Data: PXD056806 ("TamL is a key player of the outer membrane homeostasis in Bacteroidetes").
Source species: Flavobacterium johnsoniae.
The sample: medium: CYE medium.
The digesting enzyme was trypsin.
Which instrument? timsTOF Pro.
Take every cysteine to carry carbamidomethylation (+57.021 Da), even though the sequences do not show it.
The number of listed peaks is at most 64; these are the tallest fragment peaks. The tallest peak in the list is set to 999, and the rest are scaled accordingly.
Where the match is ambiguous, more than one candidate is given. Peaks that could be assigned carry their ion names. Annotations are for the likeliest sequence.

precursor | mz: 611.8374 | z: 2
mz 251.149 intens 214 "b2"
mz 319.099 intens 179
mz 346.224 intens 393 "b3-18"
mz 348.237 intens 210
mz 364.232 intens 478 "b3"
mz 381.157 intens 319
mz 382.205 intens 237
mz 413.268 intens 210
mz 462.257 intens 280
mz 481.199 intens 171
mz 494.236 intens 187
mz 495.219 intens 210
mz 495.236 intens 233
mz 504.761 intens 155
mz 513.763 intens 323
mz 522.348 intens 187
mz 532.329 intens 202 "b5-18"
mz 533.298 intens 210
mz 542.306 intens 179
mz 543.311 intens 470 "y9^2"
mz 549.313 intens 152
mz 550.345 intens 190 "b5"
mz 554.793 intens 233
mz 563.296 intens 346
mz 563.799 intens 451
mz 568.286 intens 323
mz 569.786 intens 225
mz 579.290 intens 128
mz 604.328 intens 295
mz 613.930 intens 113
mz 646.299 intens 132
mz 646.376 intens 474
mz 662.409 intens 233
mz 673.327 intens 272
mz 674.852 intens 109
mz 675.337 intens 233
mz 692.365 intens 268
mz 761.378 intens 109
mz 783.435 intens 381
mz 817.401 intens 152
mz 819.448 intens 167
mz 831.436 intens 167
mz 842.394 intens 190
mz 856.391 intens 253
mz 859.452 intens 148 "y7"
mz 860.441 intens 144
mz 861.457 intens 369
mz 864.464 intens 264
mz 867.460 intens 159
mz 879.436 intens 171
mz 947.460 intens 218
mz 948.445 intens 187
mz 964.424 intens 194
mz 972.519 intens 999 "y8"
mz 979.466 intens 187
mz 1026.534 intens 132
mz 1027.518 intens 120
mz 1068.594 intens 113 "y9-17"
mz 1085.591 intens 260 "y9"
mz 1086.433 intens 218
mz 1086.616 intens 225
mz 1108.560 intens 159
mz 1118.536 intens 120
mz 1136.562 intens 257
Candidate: HLIVSPHYTR
Estimated probability: 0.90
Formula: C56H87N17O14
Theoretical neutral mass: 1221.6618 Da
Mass error: -1.3 ppm
Share of listed intensity explained: 23%
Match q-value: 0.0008
Protein match: Polyphosphate kinase (ppk, A0A1M5IBI1)
Organism: Flavobacterium johnsoniae
Observed mass: 1221.660 Da
Residues the ladder does not order: V4-S5, P6-R10